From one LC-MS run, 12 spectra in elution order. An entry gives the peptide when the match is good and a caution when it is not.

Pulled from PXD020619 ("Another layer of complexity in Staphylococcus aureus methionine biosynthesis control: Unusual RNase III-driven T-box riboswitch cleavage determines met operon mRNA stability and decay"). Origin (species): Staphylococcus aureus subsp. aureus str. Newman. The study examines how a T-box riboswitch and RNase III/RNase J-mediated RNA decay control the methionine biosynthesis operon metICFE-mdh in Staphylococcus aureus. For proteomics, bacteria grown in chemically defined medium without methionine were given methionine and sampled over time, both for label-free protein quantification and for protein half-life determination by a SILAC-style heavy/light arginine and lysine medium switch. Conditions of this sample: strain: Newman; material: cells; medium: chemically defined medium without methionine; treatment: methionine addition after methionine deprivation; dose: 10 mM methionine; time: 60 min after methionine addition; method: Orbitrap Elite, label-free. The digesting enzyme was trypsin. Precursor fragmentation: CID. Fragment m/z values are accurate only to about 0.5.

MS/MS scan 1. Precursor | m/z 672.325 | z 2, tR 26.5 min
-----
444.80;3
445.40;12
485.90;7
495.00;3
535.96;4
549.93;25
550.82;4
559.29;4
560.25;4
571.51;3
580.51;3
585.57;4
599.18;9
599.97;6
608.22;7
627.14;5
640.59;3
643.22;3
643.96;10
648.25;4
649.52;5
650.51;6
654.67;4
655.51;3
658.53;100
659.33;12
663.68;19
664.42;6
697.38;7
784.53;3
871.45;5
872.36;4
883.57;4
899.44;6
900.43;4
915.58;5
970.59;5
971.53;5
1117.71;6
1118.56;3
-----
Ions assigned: no assignments
Interpretation: no reliable match
Neutral mass: 1342.635 Da

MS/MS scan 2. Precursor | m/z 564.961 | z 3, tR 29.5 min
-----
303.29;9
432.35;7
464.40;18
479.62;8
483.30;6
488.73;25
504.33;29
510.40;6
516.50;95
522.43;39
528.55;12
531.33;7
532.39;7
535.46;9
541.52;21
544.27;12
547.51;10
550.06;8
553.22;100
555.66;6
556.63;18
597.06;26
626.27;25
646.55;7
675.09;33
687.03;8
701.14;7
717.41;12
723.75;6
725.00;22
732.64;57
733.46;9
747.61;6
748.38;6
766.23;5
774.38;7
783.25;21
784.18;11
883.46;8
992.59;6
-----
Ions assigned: 303.29 y2, 531.33 y4, 717.41 y6, 464.40 y8^2, 528.55 y10^2, 597.06 y11^2, 646.55 y12^2, 675.09 y13^2, 732.64 y14^2, 783.25 y15^2, 522.43 y15^3, 541.52 y16^3, 766.23 b9, 483.30 b6-18, 687.03 b15-18^2, 488.73 b11^2 or y14^3
Interpretation: AGTN[+0.9840]GVHGAPLGEVERK (good, 90%)
Molecular formula: C71H117N23O25; Monoisotopic mass: 1691.8591 Da; Cleavages seen: 11 of 16; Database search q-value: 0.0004; Source protein: Transketolase (tkt, P66962); Location: 255-271; Neutral mass: 1691.861 Da

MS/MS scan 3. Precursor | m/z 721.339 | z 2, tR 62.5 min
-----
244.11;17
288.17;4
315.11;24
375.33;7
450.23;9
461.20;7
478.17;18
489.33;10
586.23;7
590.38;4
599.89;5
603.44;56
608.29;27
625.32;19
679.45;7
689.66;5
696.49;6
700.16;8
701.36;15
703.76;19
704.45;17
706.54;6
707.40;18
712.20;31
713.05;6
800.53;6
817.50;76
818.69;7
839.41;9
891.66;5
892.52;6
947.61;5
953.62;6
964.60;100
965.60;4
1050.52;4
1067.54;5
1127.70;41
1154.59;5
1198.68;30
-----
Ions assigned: 288.17 y2, 375.33 y3, 489.33 y4, 603.44 y5, 817.50 y7, 964.60 y8, 1127.70 y9, 1198.68 y10, 599.89 y10^2, 244.11 b2, 315.11 b3, 478.17 b4, 625.32 b5, 839.41 b7, 953.62 b8, 1067.54 b9, 1154.59 b10, 701.36 y6-17, 800.53 y7-17, 947.61 y8-17, 461.20 b4-17, 608.29 b5-17, 707.40 b6-17, 1050.52 b9-17, 450.23 a4, 696.49 a6, 712.20 p-18^2, 818.69 y7+i, 965.60 y8+i
Interpretation: [+57.0215]-GEAYFVDNNSLR (fair, 65%) or GE[+57.0215]AYFVDNNSLR (speculative, 10%)
Neutral mass: 1440.663 Da

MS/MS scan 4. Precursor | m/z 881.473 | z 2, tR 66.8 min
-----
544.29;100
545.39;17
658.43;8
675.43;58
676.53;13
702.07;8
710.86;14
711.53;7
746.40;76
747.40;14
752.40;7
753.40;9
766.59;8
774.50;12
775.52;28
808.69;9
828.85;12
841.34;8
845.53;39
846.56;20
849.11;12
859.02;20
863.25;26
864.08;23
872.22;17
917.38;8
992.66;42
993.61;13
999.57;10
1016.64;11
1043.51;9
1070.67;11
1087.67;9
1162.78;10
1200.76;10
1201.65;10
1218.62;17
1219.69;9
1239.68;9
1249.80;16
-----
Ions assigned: 544.29 y4, 675.43 y5, 746.40 y6, 845.53 y7, 992.66 y8, 1162.78 y10, 1249.80 y11, 710.86 y13^2, 775.52 y14^2, 917.38 b9, 1016.64 b10, 1087.67 b11, 1218.62 b12, 658.43 y5-17, 752.40 b8-18, 753.40 b8-17, 999.57 b10-17, 1070.67 b11-17, 1200.76 b12-18, 1201.65 b12-17, 545.39 y4+i, 676.53 y5+i, 747.40 y6+i, 846.56 y7+i, 993.61 y8+i, 1219.69 b12+i
Interpretation: VIEGNSGLFVAMPSK[+57.0215]R (fair, 70%)
Neutral mass: 1760.931 Da

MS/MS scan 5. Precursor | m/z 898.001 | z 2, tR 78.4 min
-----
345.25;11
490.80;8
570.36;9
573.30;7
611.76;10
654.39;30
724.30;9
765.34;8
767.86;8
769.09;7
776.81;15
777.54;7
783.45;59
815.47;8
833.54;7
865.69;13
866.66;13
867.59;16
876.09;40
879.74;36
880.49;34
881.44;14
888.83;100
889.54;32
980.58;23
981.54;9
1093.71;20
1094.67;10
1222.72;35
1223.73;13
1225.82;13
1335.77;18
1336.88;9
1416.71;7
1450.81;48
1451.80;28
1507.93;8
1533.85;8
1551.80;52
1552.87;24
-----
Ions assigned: 345.25 y3, 573.30 y5, 815.47 y7, 1225.82 y11, 570.36 b4, 867.59 b7, 980.58 b8, 490.80 b8^2, 1093.71 b9, 1222.72 b10, 1335.77 b11, 1450.81 b12, 1551.80 b13, 1533.85 b13-18, 888.83 p-18^2, 981.54 b8+i, 1094.67 b9+i, 1223.73 b10+i, 1336.88 b11+i, 1451.80 b12+i, 1552.87 b13+i
Interpretation: [+57.0215]-VQERPTVIIELDTPK (tentative, 55%) or VQE[+57.0215]RPTVIIELDTPK (speculative, 10%)
Neutral mass: 1793.987 Da

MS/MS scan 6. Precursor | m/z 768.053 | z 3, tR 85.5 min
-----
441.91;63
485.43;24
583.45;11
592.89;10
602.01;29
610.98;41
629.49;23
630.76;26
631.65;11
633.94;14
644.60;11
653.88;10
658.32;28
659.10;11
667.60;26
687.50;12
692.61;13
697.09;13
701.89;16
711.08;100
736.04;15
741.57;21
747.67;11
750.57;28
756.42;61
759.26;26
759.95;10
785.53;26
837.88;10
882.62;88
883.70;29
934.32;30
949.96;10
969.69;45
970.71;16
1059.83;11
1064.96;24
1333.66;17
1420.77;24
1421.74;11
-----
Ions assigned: 629.49 y5, 785.53 y7, 882.62 y8, 441.91 y8^2, 969.69 y9, 485.43 y9^2, 736.04 y14^2, 610.98 b10^2, 1333.66 b11, 667.60 b11^2, 1420.77 b12, 711.08 b12^2, 837.88 b15^2, 583.45 y11-18^2, 602.01 b10-18^2, 701.89 b12-18^2, 750.57 b13-18^2, 1064.96 b19^2 or y19-18^2, 883.70 y8+i, 970.71 y9+i, 1421.74 b12+i
Interpretation: [+57.0215]-VFNREEGDDTLSPGVNQLVR (speculative, 30%)
Neutral mass: 2301.137 Da

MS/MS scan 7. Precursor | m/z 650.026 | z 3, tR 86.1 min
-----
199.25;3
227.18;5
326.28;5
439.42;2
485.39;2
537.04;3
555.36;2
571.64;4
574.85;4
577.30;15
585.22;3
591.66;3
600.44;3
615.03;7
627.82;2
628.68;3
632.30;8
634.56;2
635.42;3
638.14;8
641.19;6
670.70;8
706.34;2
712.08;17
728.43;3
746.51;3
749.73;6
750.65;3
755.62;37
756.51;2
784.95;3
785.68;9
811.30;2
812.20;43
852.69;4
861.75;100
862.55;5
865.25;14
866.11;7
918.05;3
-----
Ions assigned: 712.08 y12^2, 755.62 y13^2, 812.20 y14^2, 861.75 y15^2, 918.05 y16^2, 227.18 b2, 326.28 b3, 439.42 b4, 638.14 b11^2, 199.25 a2
Interpretation: LLVISPYDK[+57.0215]TSVADIEK (speculative, 35%) or LLVISPYD[+57.0215]KTSVADIEK (speculative, 15%) or LLVISPYDKTSVAD[+57.0215]IEK (speculative, 10%) or LLVISPYDKTSVADIE[+57.0215]K (speculative, 5%)
Neutral mass: 1947.056 Da

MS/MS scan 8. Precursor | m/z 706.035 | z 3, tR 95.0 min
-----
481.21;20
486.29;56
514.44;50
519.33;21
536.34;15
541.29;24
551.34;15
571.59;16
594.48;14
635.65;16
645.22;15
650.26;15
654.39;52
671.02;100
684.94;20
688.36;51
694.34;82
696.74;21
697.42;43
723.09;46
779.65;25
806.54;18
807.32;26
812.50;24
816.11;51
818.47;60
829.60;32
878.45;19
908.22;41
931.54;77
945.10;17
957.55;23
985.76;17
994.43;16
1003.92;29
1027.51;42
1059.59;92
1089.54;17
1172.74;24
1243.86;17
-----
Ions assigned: 486.29 y4, 829.60 y8, 1027.51 y10, 514.44 y10^2, 571.59 y11^2, 541.29 b4, 654.39 b5, 812.50 b7, 1089.54 b9, 816.11 b15^2, 985.76 b18^2, 957.55 b8-18, 536.34 b9-18^2, 694.34 b6-17 or y13-18^2
Interpretation: [+57.0215]-IIEQIGTYNPTSANAPEIK (speculative, 35%)
Neutral mass: 2115.083 Da

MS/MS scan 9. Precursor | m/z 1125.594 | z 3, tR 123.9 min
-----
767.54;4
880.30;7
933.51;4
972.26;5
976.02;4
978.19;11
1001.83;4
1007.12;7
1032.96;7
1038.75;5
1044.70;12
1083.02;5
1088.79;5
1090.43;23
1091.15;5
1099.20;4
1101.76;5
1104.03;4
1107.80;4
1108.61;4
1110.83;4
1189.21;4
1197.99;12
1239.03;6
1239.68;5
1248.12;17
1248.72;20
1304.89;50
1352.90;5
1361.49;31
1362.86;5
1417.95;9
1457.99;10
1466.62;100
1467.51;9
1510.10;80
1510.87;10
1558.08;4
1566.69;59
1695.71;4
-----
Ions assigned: 1088.79 y10, 1090.43 y20^2, 1197.99 y22^2, 1248.12 y23^2, 1304.89 y24^2, 1361.49 y25^2, 1417.95 y26^2, 1466.62 y27^2, 978.19 y27^3, 1510.10 y28^2, 1007.12 y28^3, 1566.69 y29^2, 1044.70 y29^3, 767.54 b7
Interpretation: [+57.0215]-SVISPIIITNTDQAASINIYDENAVIKGETK (speculative, 35%)
Neutral mass: 3373.760 Da

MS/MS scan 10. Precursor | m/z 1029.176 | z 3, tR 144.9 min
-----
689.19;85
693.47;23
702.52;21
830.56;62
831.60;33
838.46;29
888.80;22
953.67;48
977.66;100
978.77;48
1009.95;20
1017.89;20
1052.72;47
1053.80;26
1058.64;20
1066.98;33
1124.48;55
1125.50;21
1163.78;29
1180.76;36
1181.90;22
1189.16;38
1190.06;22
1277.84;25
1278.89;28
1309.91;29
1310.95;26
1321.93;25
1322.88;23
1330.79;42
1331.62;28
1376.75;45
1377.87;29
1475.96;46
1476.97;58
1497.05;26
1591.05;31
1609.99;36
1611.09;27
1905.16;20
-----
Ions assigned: 838.46 y7, 953.67 y8, 1052.72 y9, 1180.76 y10, 1309.91 y11, 1609.99 y13, 830.56 b7, 977.66 b8, 1376.75 b11, 689.19 b11^2, 1475.96 b12, 888.80 b14^2, 1066.98 b17^2, 1124.48 b18^2, 1163.78 b9 or y19^2, 1905.16 b15 or y16-17, 831.60 b7+i, 978.77 b8+i, 1053.80 y9+i, 1181.90 y10+i, 1310.95 y11+i, 1377.87 b11+i, 1611.09 y13+i
Interpretation: RPDYINAFWNVVNWEKVN[+0.9840]ELYNATK at M+1 (tentative, 55%)
Neutral mass: 3084.506 Da (M+1 peak)

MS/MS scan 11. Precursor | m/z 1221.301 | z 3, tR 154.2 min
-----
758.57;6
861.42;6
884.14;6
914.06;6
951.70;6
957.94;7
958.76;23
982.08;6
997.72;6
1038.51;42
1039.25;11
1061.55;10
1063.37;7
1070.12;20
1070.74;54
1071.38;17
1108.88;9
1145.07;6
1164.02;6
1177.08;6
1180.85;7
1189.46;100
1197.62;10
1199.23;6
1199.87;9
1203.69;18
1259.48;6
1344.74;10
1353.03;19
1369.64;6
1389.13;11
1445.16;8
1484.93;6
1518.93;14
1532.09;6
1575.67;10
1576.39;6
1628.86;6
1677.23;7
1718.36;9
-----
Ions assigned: 1344.74 b25^2, 1063.37 b30^3, 997.72 y19-18^2, 1061.55 b10-18 or y20-18^2, 1070.74 y20^2 or y10
Interpretation: TNLGTLDHLNDAQKQALTTQVEQAPDIATVNNVK at M+1 (tentative, 50%)
Neutral mass: 3660.881 Da (M+1 peak)

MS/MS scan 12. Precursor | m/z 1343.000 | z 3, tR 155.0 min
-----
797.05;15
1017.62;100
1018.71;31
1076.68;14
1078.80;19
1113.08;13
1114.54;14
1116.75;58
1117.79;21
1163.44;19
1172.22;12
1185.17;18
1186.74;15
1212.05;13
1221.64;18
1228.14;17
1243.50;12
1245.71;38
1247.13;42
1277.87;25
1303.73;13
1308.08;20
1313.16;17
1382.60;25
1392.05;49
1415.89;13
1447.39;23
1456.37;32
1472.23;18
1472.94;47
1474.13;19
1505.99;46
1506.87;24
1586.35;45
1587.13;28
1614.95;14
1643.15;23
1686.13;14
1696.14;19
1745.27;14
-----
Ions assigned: 1017.62 y8, 1116.75 y9, 1245.71 y10, 1472.94 y12, 1185.17 y20^2, 1472.23 y25^2, 1586.35 y27^2, 1643.15 y28^2, 1172.22 b21^2, 1221.64 b22^2, 1392.05 b25^2, 1456.37 b26^2, 1505.99 b27^2, 1163.44 b21-18^2, 1447.39 b26-18^2, 1018.71 y8+i, 1117.79 y9+i, 1474.13 y12+i
Interpretation: TIEQAEALNN[+0.9840]IMSELDRNIDAVINIEVPEEELMNR (speculative, 20%) or TIEQAEALNNIMSELDRN[+0.9840]IDAVINIEVPEEELMNR (speculative, 20%) or TIEQAEALN[+0.9840]NIMSELDRNIDAVINIEVPEEELMNR (speculative, 15%) or TIEQAEALNNIMSELDR[+0.9840]NIDAVINIEVPEEELMNR (speculative, 10%)
Neutral mass: 4025.978 Da